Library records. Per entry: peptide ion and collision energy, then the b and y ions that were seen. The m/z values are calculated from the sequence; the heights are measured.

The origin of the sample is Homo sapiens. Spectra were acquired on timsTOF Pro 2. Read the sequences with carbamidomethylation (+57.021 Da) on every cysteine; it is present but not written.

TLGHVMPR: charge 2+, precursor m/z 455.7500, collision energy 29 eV
'272.160','2178' (b3); '272.172','4702' (y2); '403.212','4802' (y3); '409.219','1931' (b4);
'502.281','8711' (y4); '508.288','2129' (b5); '639.328','4851' (b6); '639.340','2773' (y5);
'696.361','10000' (y6); '809.445','1931' (y7)

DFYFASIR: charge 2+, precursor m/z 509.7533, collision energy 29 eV
'263.103','1379' (b2); '288.203','1970' (y2); '375.235','3499' (y3); '426.166','2168' (b3);
'446.272','3794' (y4); '593.341','9507' (y5); '756.404','10000' (y6); '903.472','2661' (y7)

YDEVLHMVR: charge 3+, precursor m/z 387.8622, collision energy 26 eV
'271.647','4531' (y4(2+)); '279.098','7188' (b2); '328.189','4375' (y5(2+)); '405.228','10000' (y3);
'499.758','6875' (y8(2+)); '542.287','8750' (y4); '655.371','9375' (y5); '754.439','8594' (y6)

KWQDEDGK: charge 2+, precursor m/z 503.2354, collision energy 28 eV
'204.134','1707' (y2); '315.182','1683' (b2); '319.161','3306' (y3); '443.240','1284' (b3);
'448.204','2551' (y4); '558.267','2452' (b4); '563.231','5894' (y5); '687.310','1115' (b5);
'691.289','10000' (y6); '802.337','5728' (b6); '859.358','2122' (b7); '877.369','9180' (y7)

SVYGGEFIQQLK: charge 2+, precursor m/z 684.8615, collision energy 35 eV
'350.171','10000' (b3); '388.255','7842' (y3); '407.193','8037' (b4); '516.314','7256' (y4);
'629.398','2157' (y5); '776.466','6274' (y6); '853.409','5488' (b8); '905.509','4509' (y7);
'962.531','2942' (y8); '1019.552','9805' (y9); '1182.615','1960' (y10)

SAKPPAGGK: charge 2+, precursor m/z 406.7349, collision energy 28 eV
'261.156','2174' (y3); '332.193','1414' (y4); '384.224','1522' (b4); '429.246','5161' (y5);
'481.277','2610' (b5); '526.298','10000' (y6); '609.336','652' (b7); '654.393','1848' (y7);
'666.357','1685' (b8); '725.430','2010' (y8)